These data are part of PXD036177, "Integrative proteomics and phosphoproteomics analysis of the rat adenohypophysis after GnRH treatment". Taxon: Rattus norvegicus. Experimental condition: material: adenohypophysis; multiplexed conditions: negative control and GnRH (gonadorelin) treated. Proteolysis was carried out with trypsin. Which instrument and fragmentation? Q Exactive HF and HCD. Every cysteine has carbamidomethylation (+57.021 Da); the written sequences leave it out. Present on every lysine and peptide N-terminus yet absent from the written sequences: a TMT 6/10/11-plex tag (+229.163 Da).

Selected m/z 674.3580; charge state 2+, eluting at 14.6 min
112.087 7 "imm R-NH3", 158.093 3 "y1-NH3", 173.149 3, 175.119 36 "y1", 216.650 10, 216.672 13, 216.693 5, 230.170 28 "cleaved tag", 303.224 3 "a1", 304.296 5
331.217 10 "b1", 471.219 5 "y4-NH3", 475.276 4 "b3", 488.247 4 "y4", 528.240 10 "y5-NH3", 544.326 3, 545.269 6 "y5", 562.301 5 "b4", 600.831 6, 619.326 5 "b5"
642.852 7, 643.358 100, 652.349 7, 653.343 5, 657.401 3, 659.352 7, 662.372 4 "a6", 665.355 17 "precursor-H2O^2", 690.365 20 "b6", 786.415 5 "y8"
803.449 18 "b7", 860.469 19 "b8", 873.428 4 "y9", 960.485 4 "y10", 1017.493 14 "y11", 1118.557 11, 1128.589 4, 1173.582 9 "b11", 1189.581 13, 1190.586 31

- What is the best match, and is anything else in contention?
  TGSSGALGPSER (very high, 99%)